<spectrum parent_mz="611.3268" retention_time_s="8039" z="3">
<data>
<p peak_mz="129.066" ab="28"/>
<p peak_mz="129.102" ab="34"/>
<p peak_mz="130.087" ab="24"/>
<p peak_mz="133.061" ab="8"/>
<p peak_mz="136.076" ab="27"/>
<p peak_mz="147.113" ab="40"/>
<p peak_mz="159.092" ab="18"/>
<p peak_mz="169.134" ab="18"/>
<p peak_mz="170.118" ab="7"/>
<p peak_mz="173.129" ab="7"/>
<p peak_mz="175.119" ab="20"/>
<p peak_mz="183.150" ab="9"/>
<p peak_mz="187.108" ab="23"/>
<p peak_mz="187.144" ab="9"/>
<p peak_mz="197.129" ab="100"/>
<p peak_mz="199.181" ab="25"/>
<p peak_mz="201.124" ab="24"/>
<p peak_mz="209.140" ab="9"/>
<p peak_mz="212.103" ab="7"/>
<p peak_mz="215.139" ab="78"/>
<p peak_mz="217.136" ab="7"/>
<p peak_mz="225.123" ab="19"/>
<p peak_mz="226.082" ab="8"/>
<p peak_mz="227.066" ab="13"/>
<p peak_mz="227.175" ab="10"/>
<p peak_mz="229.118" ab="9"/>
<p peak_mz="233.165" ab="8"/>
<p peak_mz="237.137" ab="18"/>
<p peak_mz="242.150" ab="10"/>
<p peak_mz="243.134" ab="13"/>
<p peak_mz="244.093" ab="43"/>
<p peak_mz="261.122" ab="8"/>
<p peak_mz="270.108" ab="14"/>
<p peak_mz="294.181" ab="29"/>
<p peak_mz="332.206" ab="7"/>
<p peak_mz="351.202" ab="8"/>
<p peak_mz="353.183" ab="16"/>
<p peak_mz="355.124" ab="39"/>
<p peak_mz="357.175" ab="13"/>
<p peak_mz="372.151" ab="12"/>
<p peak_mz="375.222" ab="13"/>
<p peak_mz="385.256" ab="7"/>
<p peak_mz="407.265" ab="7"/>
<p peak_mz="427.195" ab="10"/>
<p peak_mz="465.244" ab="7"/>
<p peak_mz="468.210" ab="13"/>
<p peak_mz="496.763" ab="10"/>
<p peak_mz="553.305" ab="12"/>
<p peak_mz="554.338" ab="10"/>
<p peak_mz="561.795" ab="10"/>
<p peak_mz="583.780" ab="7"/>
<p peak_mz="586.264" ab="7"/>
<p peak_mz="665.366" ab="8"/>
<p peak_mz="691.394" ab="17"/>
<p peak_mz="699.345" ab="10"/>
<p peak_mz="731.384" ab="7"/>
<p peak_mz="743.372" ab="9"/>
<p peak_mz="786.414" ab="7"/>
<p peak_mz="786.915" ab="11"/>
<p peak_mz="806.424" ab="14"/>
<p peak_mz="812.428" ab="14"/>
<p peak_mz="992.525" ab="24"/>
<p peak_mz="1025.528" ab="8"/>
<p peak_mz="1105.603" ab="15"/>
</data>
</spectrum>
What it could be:
- EIQDQLIK(cm)DHFLFK 75%
Measured neutral mass: 1830.959 Da
Labelled peaks: y1-H2O+ (129.102), y1-NH3+ (130.087), y1+ (147.113), a2+ (215.139), b2-H2O+ (225.123), b2+ (243.134), y2+ (294.181), b3-H2O+ (353.183), internal IQD (357.175), internal QDQ (372.151), y3+ (407.265), b4-H2O+ (468.210), y7++ (496.763), y8++ (553.305), y4+ (554.338), internal K(cm)DHF (586.264), y10-NH3++ (665.366), y5+ (691.394), y11++ (731.384), y12-H2O++ (786.414), y12-H2O++ isotope (786.915), y6+ (806.424), y7+ (992.525), y8+ (1105.603)

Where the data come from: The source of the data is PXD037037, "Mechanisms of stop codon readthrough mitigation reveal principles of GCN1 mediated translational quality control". Organisms in this study: Caenorhabditis elegans and Homo sapiens. Digested with trypsin. The instrument was Q Exactive HF, and the fragmentation method was HCD.